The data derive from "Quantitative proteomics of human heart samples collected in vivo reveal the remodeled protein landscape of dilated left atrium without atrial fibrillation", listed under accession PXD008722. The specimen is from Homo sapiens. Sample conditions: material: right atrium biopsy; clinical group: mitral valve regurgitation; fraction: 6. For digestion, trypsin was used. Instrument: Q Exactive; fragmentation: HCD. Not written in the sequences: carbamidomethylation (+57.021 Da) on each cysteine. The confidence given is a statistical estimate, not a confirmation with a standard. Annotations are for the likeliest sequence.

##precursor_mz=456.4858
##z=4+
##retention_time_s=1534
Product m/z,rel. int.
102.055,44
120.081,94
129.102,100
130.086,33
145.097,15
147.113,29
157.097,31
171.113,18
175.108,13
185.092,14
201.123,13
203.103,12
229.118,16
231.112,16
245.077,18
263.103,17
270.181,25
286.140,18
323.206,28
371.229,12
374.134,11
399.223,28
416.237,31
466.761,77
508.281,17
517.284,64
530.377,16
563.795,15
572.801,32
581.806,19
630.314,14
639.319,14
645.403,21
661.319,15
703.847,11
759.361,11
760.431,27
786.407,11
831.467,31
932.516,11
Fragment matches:
102.055,imm E
120.081,imm F
129.102,y1-H2O
130.086,y1-NH3
147.113,y1
157.097,internal GV
171.113,b2
175.108,internal TT-CO
185.092,internal TT-H2O
201.123,internal VE-CO
203.103,internal TT
229.118,internal VE
245.077,internal DE
263.103,internal FD
270.181,b3
286.140,internal GVE
323.206,y5^2+
371.229,a4
399.223,b4
416.237,y7^2+
466.761,y8^2+
508.281,y9-H2O^2+
517.284,y9^2+
530.377,y4
572.801,y10-H2O^2+
581.806,y10^2+
630.314,y11-H2O^2+
639.319,y11^2+
645.403,y5
661.319,b6
703.847,y12-H2O^2+
760.431,y6
831.467,y7
932.516,y8
Proposed peptide: LGVEFDETTADDRKVK (99%)
Elemental formula: C78H127N21O29
Calculated monoisotopic mass: 1821.9109 Da
Intensity explained: 92%
Bond coverage: 12 of 15
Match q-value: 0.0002
Protein: Fatty acid-binding protein, heart (FABP3, P05413)
Organism: Homo sapiens
Observed mass: 1821.914 Da